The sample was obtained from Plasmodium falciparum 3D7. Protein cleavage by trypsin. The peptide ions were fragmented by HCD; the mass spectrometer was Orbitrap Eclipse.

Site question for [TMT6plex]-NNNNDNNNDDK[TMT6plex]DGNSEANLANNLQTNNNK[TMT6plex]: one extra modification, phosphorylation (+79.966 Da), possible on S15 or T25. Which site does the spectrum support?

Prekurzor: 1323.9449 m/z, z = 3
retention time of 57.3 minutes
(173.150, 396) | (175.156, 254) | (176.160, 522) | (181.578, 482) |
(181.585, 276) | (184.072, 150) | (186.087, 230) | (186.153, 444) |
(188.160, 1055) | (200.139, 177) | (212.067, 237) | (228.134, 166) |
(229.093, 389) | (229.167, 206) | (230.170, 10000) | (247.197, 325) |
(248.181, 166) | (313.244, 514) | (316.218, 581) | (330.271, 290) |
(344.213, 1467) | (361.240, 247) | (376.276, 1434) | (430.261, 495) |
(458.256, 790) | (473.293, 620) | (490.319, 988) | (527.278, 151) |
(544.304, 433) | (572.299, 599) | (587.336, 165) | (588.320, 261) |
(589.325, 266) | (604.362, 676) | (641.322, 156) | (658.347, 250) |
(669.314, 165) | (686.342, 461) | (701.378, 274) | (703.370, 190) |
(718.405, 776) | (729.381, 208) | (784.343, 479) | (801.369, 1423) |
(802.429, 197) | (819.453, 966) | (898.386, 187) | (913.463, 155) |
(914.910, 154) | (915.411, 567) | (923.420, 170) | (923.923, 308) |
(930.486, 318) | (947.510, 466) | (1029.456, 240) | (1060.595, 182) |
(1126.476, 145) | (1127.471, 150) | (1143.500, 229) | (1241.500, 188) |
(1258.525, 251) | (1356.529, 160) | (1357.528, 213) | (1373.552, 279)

Site: S15. Peptide: [TMT6plex]-NNNNDNNNDDK[TMT6plex]DGNS[Phospho]EANLANNLQTNNNK[TMT6plex]. A fit to y5 at 819.453, y6 at 947.510 and y7 at 1060.595 is obtained with S15 and not with T25.

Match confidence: high
Labelled peaks:
- internal-AN, 186.087
- internal-NL-CO, 200.139
- internal-NL, 228.134
- internal-NN, 229.093
- whole tag, 230.170
- a1, 316.218
- b1, 344.213
- y1, 376.276
- a2, 430.261
- b2, 458.256
- y2-NH3, 473.293
- y2, 490.319
- a3, 544.304
- b3, 572.299
- y3-NH3, 587.336
- internal-DDK[TMT6plex], 588.320
- y3, 604.362
- a4, 658.347
- b4-NH3, 669.314
- b4, 686.342
- y4-NH3, 701.378
- y4, 718.405
- b5-NH3, 784.343
- b5, 801.369
- y5-NH3, 802.429
- y5, 819.453
- b6-NH3, 898.386
- b12-NH3^2, 914.910
- b6, 915.411
- b12^2, 923.420
- b12^2 M+1, 923.923
- y6-NH3, 930.486
- y6, 947.510
- b7, 1029.456
- y7, 1060.595
- b8-NH3, 1126.476
- b8-NH3 M+1, 1127.471
- b8, 1143.500
- b9-NH3, 1241.500
- b9, 1258.525
- b10-NH3, 1356.529
- b10-NH3 M+1, 1357.528
- b10, 1373.552